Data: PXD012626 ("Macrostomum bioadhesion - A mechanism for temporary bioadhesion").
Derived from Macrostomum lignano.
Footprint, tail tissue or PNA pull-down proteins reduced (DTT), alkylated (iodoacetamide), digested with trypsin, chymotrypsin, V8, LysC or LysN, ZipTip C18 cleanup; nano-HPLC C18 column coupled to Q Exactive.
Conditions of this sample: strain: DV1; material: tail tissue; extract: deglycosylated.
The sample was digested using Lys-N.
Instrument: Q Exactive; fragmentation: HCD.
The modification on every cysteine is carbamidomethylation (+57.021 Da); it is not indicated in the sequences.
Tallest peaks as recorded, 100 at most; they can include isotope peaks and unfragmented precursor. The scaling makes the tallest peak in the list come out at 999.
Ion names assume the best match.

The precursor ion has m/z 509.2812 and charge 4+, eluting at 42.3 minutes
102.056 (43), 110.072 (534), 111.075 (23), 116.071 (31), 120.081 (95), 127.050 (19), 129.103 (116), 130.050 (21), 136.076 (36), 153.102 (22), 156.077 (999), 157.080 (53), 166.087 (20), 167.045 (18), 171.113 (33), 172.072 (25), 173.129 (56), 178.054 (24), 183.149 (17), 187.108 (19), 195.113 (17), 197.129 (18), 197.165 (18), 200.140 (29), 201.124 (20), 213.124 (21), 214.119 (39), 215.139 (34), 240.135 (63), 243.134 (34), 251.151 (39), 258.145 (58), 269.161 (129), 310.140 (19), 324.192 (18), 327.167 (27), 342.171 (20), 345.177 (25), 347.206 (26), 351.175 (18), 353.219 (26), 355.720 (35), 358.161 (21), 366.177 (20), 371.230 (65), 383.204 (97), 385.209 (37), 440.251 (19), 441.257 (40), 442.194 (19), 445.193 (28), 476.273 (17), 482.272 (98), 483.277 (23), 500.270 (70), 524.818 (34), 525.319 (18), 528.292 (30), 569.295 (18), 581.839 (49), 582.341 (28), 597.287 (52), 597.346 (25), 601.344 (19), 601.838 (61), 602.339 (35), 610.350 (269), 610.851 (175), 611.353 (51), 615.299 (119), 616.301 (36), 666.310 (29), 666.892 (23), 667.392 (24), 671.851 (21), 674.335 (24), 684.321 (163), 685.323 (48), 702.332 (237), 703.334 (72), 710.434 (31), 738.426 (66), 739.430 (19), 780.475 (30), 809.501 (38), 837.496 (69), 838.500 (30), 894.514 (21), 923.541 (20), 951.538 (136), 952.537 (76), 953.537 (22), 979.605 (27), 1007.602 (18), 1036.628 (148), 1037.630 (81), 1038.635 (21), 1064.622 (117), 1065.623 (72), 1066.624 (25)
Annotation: {"156.077": "y1 +H", "269.161": "y2 +L", "383.204": "y3 +N", "482.272": "y4 +V", "524.818": "y9^2", "581.839": "y10^2 +N", "610.350": "y11^2 +G", "666.892": "y12^2 +L", "258.145": "b2 +KE", "371.230": "b3 +L", "500.270": "b4 +E", "615.299": "b5 +D", "702.332": "b6 +S", "671.851": "b12^2", "251.151": "y2-H2O", "366.177": "y3-NH3", "601.344": "y11-H2O^2", "601.838": "y11-NH3^2", "240.135": "b2-H2O", "353.219": "b3-H2O", "597.287": "b5-H2O", "684.321": "b6-H2O", "674.335": "a6", "171.113": "internal LG", "172.072": "internal GN", "173.129": "internal SL-CO", "201.124": "internal SL", "214.119": "internal VN", "215.139": "internal EL-CO", "243.134": "internal EL", "358.161": "internal LED", "441.257": "internal GNLR", "445.193": "internal LEDS", "102.056": "immonium E", "110.072": "immonium H", "111.075": "immonium H 13C", "157.080": "y1 13C", "483.277": "y4 13C", "525.319": "y9^2 13C", "582.341": "y10^2 13C", "602.339": "y11-NH3^2 13C", "610.851": "y11^2 13C", "611.353": "y11^2 13C2", "616.301": "b5 13C", "667.392": "y12^2 13C", "685.323": "b6-H2O 13C", "703.334": "b6 13C"}
Proposed peptides:
1) KELEDSLGNLRSPLVNLH (0.99)
Elemental formula: C88H148N26O29; Monoisotopic mass: 2033.0906 Da; Mass error: +2.5 ppm; Bonds covered: 13 of 17; Stretches of unproven order: K1-E2, L10-S12, P13-L14